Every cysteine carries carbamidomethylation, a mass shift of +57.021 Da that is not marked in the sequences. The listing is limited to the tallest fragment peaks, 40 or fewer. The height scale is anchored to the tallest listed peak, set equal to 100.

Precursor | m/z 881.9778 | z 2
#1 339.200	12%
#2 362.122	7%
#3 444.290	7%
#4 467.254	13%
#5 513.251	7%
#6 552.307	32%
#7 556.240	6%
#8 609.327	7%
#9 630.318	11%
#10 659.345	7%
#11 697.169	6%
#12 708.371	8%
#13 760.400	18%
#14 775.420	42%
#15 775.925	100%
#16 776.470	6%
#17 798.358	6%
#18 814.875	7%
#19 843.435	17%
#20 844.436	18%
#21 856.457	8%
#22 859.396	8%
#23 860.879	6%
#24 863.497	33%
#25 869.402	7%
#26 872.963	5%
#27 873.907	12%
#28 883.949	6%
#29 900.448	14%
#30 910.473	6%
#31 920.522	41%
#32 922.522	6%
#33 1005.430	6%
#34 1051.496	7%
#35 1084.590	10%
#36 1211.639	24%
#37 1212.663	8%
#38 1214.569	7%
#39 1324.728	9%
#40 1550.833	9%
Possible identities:
#1 VNPQLGAYGPPPQVIGR [good]
Molecular formula: C80H127N23O22
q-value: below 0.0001
Annotated peaks:
y4	444.290
y8	863.497
y9	920.522
y12	1211.639
y13	1324.728
y15++	775.420
b5	552.307
b6	609.327
b8	843.435
b9	900.448
precursor-H2O++	872.963
int. PQL	339.200
int. PQLGA	467.254
int. PQLGAY	630.318
b8 13C	844.436

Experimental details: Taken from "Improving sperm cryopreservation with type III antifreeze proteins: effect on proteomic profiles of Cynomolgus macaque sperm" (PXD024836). Sample conditions: organism: Macaca fascicularis; material: sperm. The protease used was trypsin. Analysis was carried out on timsTOF Pro.